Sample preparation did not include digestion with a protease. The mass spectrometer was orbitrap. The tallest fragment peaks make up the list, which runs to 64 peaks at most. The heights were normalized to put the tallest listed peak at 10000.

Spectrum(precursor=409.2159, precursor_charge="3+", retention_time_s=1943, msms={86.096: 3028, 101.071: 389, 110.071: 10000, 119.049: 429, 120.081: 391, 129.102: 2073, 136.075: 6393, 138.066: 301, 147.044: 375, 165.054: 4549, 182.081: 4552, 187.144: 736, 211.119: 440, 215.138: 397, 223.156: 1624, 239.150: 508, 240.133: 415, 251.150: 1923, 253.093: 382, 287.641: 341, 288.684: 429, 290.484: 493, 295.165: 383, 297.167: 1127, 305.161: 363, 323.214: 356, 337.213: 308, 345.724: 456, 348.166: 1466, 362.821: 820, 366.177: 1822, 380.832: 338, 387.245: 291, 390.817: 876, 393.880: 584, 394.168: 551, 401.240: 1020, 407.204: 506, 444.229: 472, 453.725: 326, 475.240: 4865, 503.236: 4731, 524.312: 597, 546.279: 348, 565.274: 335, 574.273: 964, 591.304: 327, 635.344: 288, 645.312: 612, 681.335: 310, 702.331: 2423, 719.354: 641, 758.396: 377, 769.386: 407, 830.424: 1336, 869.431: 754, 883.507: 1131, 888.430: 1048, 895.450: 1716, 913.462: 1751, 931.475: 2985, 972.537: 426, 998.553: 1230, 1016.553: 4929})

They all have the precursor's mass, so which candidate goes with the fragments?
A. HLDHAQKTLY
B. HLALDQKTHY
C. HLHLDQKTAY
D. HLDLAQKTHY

Candidate A.

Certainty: 0.99
Annotation: imm L/I at 86.096; imm Q at 101.071; imm H at 110.071; imm Y at 136.075; y1 at 182.081; internal TL-CO at 187.144; internal TL at 215.138; a2 at 223.156; b2 at 251.150; internal DH at 253.093; b5++ at 287.641; y2 at 295.165; b3-H2O at 348.166; b3 at 366.177; b7-NH3++ at 407.204; a4 at 475.240; b4 at 503.236; y4 at 524.312; a5 at 546.279; b5 at 574.273; y5-NH3 at 635.344; b6 at 702.331; b7 at 830.424; b8-H2O at 913.462; b8 at 931.475